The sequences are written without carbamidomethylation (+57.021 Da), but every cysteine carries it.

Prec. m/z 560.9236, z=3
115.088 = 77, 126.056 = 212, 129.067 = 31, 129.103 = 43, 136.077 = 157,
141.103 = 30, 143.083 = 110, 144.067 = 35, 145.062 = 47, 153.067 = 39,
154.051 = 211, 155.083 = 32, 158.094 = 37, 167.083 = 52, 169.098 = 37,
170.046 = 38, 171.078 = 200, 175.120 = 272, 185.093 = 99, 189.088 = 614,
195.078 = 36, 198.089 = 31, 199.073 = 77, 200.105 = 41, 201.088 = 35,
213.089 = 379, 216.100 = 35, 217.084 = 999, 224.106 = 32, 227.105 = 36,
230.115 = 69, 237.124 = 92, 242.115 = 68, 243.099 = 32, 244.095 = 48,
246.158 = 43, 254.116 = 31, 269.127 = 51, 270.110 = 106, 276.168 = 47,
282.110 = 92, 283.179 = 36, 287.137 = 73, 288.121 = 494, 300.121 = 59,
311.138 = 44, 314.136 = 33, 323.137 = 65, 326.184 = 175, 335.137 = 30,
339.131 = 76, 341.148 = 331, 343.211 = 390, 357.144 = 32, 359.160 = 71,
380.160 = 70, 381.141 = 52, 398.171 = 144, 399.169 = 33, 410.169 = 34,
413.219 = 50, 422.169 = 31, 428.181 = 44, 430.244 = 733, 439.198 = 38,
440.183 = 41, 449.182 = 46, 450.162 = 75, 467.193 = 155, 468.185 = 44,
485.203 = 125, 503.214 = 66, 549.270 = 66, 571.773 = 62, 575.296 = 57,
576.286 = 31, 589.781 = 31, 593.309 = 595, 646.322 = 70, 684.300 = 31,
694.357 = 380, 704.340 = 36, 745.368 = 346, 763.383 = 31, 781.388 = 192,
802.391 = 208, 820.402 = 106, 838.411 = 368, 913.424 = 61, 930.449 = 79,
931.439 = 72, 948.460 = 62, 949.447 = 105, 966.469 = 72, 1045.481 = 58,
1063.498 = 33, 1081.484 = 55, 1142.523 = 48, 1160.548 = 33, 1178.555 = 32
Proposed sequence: SEAAGSPDQGSTYSPAR
How sure: 0.99
Modified residues: none
Formula: C68H105N21O29
Calculated mass: 1679.7387 Da
Mass error: +6.1 ppm
Share of listed intensity explained: 72%
Protein's organism: Homo sapiens
Measured neutral mass: 1679.749 Da
Order not shown by the fragments: S1-E2, G5-S6, P7-D8
Ion assignments:
115.088 AA-CO internal
129.067 AG internal
136.077 Imm-Y
141.103 PA-CO internal
143.083 AA internal
145.062 GS internal
158.094 y1-NH3
167.083 SP-H2O internal
169.098 PA internal
175.120 y1
185.093 SP internal
189.088 a2
198.089 AGS-H2O internal
199.073 b2-H2O
200.105 AAG internal
201.088 EA internal
213.089 PD internal
216.100 AGS internal
217.084 b2
224.106 GSP-H2O internal
242.115 GSP internal
244.095 DQ internal
246.158 y2
270.110 b3-H2O
282.110 SPD-H2O internal
287.137 AAGS internal
288.121 b3
300.121 SPD internal
326.184 y3-NH3
341.148 b4-H2O
343.211 y3
357.144 GSPD internal
359.160 b4
398.171 b5-H2O
413.219 y4-NH3
428.181 SPDQ internal
430.244 y4
485.203 b6-H2O
503.214 b6
575.296 y5-H2O
576.286 y5-NH3
589.781 y11^2
593.309 y5
694.357 y6
763.383 y7-H2O
781.388 y7
820.402 y8-H2O
838.411 y8
948.460 y9-H2O
949.447 y9-NH3
966.469 y9
1063.498 y10-H2O
1160.548 y11-H2O
1178.555 y11

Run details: The sample is from Homo sapiens. The proteins underwent trypsin digestion. The fragmentation method was HCD.